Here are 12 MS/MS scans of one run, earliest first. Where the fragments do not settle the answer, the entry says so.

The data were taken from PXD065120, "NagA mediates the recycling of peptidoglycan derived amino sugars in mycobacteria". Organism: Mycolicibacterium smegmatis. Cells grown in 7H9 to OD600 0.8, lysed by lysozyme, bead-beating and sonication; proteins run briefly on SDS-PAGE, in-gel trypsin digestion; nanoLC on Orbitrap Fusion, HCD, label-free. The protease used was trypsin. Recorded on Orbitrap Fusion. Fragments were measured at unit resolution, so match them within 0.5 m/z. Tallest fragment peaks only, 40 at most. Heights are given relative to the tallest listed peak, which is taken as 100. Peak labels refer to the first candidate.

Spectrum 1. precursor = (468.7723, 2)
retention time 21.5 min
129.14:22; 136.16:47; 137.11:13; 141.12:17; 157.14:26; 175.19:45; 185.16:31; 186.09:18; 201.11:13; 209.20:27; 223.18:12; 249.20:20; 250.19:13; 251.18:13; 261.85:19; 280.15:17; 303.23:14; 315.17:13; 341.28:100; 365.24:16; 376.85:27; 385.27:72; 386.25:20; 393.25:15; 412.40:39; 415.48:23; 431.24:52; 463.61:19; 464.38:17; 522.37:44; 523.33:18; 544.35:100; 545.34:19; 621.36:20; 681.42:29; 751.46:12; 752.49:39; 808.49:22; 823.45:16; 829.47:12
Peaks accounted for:
175.19 y1
303.23 y3
431.24 y4
544.35 y5
681.42 y6
341.28 y6++
752.49 y7
376.85 y7++
823.45 y8
412.40 y8++
185.16 b2
393.25 b4
365.24 a4
157.14 a2 or y1-H2O
545.34 y5 iso1
Likeliest peptide: IAAHLQAGR
Posterior probability: 99%
Could also be: none
Mass error: -0.1 ppm; Matched intensity: 51%; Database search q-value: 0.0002; Neutral mass: 935.530 Da

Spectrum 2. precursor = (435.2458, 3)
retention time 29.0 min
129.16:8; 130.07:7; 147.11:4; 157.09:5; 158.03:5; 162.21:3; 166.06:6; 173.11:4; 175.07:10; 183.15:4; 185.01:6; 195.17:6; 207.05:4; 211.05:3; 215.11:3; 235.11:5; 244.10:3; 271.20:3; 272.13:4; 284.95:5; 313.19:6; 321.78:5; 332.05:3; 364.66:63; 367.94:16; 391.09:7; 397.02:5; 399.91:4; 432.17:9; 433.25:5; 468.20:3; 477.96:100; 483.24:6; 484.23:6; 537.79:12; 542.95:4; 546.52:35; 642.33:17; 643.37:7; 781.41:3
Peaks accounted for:
175.07 y1
432.17 y4
642.33 y6
321.78 y6++
399.91 y7++
477.96 y9++
546.52 y10++
364.66 y10+++
157.09 y1-H2O
158.03 y1-NH3
215.11 y2-NH3
185.01 a2
537.79 y10-NH3++ or y10-H2O++
643.37 y6 iso1
Likeliest peptide: DPHGVRPLSLGR
Posterior probability: 99%
Could also be: none
Mass error: -0.1 ppm; Matched intensity: 68%; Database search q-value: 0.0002; Neutral mass: 1302.716 Da

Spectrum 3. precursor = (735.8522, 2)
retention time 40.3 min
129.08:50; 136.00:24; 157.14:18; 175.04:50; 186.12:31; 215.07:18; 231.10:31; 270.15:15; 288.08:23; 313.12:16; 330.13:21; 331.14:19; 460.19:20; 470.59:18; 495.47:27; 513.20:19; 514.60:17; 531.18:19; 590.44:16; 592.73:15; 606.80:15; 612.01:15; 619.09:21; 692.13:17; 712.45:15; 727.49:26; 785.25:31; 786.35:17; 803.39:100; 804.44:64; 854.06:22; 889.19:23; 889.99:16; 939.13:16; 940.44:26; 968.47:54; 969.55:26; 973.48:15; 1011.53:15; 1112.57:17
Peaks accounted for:
175.04 y1
803.39 y7
940.44 y8
1011.53 y9
1112.57 y10
592.73 y11++
288.08 b3
460.19 b5
531.18 b6
157.14 y1-H2O
270.15 b3-H2O
513.20 b6-H2O
804.44 y7 iso1
Likeliest peptide: DGDATAHPEFAIAR
Posterior probability: 90%
Could also be: none
Mass error: -0.0 ppm; Matched intensity: 39%; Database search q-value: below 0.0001; Neutral mass: 1469.690 Da

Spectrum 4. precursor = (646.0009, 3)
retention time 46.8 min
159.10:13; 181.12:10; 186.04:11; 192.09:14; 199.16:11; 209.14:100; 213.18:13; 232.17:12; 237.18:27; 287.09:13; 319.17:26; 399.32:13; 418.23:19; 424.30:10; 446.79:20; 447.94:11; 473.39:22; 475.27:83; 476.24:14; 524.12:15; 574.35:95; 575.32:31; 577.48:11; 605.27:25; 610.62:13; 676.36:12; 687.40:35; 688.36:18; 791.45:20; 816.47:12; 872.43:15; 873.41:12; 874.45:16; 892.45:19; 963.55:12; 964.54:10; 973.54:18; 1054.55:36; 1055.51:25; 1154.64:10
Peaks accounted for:
232.17 y2
319.17 y3
418.23 y4
475.27 y5
574.35 y6
687.40 y7
872.43 y9
973.54 y10
209.14 b2
605.27 b6
676.36 b7
791.45 b8
892.45 b9
446.79 b9++
963.55 b10
874.45 b9-H2O
473.39 b10-H2O++
181.12 a2
476.24 y5 iso1
575.32 y6 iso1
688.36 y7 iso1
Likeliest peptide: AHPDLAADTATGQIVGVSGR
Posterior probability: 99%
Could also be: none
Mass error: -0.1 ppm; Matched intensity: 69%; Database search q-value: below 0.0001; Neutral mass: 1934.981 Da

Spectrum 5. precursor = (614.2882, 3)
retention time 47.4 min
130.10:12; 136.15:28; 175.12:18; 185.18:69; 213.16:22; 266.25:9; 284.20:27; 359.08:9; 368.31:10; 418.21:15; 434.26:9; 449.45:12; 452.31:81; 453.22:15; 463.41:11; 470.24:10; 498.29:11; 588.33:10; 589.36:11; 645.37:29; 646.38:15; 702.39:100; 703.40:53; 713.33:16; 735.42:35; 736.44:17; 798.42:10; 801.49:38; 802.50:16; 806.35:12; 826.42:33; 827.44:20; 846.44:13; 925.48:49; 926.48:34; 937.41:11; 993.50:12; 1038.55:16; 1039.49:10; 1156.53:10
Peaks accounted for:
284.20 y2
452.31 y4
735.42 y6
368.31 y6++
993.50 y8
1156.53 y9
213.16 b2
130.10 y1-NH3
266.25 y2-H2O
434.26 y4-H2O
846.44 y7-H2O
185.18 a2
136.15 imm Y
453.22 y4 iso1
736.44 y6 iso1
Likeliest peptide: VLNDDGAYEEPWPAHK
Posterior probability: 90%
Could also be: none
Mass error: -0.0 ppm; Matched intensity: 39%; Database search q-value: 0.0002; Neutral mass: 1839.843 Da

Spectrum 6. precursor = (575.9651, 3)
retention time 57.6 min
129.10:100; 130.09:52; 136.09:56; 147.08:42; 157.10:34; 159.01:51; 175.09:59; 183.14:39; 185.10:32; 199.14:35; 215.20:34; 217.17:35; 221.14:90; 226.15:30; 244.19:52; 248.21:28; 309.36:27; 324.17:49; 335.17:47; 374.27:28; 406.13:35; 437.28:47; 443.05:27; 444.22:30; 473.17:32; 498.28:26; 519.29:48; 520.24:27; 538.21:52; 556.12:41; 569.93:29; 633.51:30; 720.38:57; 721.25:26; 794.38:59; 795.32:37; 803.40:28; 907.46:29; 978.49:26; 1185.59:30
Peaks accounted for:
147.08 y1
248.21 y2
335.17 y3
406.13 y4
519.29 y5
633.51 y6
720.38 y7
978.49 y9
324.17 b2
437.28 b3
538.21 b4
129.10 y1-H2O
309.36 b5-H2O++
569.93 parent-H2O+++
159.01 imm W
721.25 y7 iso1
Likeliest peptide: WHLTPLEESNLASTK
Posterior probability: 99%
Could also be: none
Mass error: +0.1 ppm; Matched intensity: 42%; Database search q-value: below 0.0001; Neutral mass: 1724.873 Da

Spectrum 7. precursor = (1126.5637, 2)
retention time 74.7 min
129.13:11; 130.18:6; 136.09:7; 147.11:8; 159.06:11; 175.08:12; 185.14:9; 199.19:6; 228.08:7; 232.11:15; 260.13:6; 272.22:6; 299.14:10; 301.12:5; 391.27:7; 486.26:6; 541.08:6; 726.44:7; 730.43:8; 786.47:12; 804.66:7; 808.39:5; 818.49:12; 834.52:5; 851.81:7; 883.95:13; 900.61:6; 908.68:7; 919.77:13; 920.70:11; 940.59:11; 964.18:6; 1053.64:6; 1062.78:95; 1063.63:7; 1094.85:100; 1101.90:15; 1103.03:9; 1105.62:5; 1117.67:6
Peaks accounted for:
147.11 y1
260.13 y2
486.26 y4
185.14 b2
272.22 b3
818.49 b15++
883.95 b16++
940.59 b17++
1053.64 b19++
129.13 y1-H2O
1117.67 parent-H2O++
159.06 imm W
Likeliest peptide: IASAM[+15.9949]AHDEGWLAEHMLILK
Posterior probability: 60%
Could also be: IASAMAHDEGWLAEHM[+15.9949]LILK (prob. 30%)
The site of the modification is ambiguous.
Neutral mass: 2251.113 Da

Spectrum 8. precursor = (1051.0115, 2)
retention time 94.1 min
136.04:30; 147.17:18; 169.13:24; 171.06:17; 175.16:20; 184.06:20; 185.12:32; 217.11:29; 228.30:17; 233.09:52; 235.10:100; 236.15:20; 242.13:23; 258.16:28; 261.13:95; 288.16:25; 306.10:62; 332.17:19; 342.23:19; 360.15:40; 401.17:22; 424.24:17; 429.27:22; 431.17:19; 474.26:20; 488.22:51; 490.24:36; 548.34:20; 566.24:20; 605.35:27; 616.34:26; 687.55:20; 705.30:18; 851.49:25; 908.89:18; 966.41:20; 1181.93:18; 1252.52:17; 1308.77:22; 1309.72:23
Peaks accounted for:
147.17 y1
490.24 y4
605.35 y5
851.49 y7
966.41 y8
1308.77 y12
235.10 b2
306.10 b3
566.24 b5
258.16 y2-H2O
217.11 b2-H2O
288.16 b3-H2O
548.34 b5-H2O
136.04 imm Y
1309.72 y12 iso1
Likeliest peptide: M[+15.9949]SAPYVQGATIDFVDTIEK
Posterior probability: 99%
Could also be: none
Mass error: -0.0 ppm; Matched intensity: 42%; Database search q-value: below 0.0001; Neutral mass: 2100.008 Da

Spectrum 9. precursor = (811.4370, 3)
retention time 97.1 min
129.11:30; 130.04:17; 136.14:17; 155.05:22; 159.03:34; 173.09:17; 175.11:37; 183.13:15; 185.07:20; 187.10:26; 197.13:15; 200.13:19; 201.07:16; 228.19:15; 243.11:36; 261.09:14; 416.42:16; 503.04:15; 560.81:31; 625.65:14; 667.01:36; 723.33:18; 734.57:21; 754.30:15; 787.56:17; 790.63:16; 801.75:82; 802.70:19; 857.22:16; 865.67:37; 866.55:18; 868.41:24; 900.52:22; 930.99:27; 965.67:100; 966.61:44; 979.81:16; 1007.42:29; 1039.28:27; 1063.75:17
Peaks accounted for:
175.11 y1
560.81 y9++
667.01 y11++
723.33 y12++
801.75 y14++
865.67 y15++
965.67 y17++
1039.28 y18++
243.11 b3
503.04 b5
416.42 b8++
136.14 imm Y
Likeliest peptide: GGQLM[+15.9949]AEQGVLPDVLYTSLLRR
Posterior probability: 90%
Could also be: none
Mass error: -0.1 ppm; Matched intensity: 44%; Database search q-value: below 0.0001; Neutral mass: 2431.289 Da

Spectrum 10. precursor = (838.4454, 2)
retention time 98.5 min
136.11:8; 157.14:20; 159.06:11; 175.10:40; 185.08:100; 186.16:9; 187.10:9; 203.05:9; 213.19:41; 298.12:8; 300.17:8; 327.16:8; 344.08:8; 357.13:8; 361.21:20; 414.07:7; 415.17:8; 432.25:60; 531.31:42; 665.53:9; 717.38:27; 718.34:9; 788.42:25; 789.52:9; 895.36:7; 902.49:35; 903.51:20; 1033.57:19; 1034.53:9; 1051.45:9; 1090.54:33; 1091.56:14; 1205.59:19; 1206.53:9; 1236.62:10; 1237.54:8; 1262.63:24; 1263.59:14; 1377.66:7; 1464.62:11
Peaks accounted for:
175.10 y1
665.53 y5
895.36 y7
1051.45 y9
1236.62 y12
185.08 b2
298.12 b3
1033.57 y9-H2O
1205.59 b14-H2O
157.14 a2 or y1-H2O
1206.53 b14-H2O iso1
1237.54 y12 iso1
Likeliest peptide: AILAAGGAGVDDVLMFR
Posterior probability: 90%
Could also be: none
Mass error: -0.0 ppm; Matched intensity: 35%; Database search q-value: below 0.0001; Neutral mass: 1674.876 Da

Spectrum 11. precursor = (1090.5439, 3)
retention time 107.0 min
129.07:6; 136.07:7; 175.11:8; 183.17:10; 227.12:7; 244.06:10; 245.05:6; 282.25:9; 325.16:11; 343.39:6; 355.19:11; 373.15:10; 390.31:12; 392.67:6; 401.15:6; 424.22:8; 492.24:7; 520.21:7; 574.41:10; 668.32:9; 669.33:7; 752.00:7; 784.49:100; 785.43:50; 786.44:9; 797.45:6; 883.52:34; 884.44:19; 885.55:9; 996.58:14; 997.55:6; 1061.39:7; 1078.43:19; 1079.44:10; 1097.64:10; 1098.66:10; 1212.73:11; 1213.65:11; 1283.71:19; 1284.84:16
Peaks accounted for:
175.11 y1
390.31 y3
574.41 y5
784.49 y7
392.67 y7++
883.52 y8
996.58 y9
1097.64 y10
1212.73 y11
1283.71 y12
520.21 b5
1078.43 b10
373.15 y3-NH3
1061.39 b10-NH3
492.24 a5
785.43 y7 iso1
884.44 y8 iso1
997.55 y9 iso1
1079.44 b10 iso1
1284.84 y12 iso1
Likeliest peptide: YAEGVDEQGEPINVEDQLADTLVPIALSQR
Posterior probability: 90%
Could also be: none
Mass error: -0.0 ppm; Matched intensity: 69%; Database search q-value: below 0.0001; Neutral mass: 3268.610 Da

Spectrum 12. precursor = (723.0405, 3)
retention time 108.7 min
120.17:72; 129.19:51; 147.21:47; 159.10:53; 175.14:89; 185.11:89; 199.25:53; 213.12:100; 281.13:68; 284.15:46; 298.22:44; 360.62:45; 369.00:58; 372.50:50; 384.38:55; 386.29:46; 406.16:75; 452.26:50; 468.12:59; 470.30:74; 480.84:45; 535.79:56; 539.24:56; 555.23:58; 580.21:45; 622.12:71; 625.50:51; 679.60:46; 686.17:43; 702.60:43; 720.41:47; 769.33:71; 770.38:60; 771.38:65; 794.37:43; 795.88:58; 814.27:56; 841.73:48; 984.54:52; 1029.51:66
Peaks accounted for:
175.14 y1
406.16 y4
622.12 y6
769.33 y7
1029.51 y9
213.12 b2
185.11 a2
298.22 a3
120.17 imm F
Likeliest peptide: VIIPEGADPFVFLFSESSGR
Posterior probability: 90%
Could also be: none
Mass error: -0.0 ppm; Matched intensity: 29%; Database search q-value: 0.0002; Neutral mass: 2166.100 Da